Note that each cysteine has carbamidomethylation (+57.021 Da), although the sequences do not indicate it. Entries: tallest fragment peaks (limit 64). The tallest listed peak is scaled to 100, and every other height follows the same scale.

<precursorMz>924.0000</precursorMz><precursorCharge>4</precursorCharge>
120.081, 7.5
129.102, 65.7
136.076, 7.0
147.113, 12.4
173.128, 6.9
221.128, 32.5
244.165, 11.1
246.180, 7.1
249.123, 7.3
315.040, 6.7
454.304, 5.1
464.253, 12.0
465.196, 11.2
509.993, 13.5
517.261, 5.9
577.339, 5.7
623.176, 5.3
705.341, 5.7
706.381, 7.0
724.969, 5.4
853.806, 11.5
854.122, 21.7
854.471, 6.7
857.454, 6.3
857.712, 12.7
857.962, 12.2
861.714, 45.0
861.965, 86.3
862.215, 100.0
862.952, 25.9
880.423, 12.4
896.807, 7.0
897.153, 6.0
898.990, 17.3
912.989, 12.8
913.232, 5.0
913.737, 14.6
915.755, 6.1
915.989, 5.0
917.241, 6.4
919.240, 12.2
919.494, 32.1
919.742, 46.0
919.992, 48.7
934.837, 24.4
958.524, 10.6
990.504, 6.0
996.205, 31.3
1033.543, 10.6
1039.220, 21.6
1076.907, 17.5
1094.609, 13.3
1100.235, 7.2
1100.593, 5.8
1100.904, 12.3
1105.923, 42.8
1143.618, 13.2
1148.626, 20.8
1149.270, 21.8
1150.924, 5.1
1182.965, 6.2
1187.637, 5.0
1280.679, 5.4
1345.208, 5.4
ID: TFKSLENAIEWSVKSGQIRN[Deamidated]LESARVSMVGQVK (about even, 40%); TFKSLENAIEWSVKSGQ[Deamidated]IRNLESARVSMVGQVK (less likely, 25%); TFKSLENAIEWSVKSGQIRNLESARVSMVGQ[Deamidated]VK (less likely, 20%)
Protein match: Protein phosphatase methylesterase 1 (PPME1, Q9Y570); Position in protein: 204-236; Organism: Homo sapiens
Matched peaks, assuming the first: y1 147.113, y2 246.180, y17 2+ 958.524, y20 2+ 1094.609, y22 2+ 1187.637, y23 2+ 1280.679, y23 3+ 854.122, y24 2+ 1345.208, y24 3+ 897.153, y25 3+ 934.837, y31 4+ 861.965, b2 249.123, b4 464.253, b5 577.339, b6 706.381, b32 3+ 1182.965, y1-H2O 129.102, y11-H2O 1143.618, a2 221.128, prec-H2O 4+ 919.494, prec-NH3 4+ 919.742, Imm-F 120.081, y31 4+ isotope 862.215, prec-NH3 4+ isotope 919.992

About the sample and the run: The sample was prepared from Homo sapiens. Cleavage enzyme: trypsin. The peptide ions were fragmented by HCD.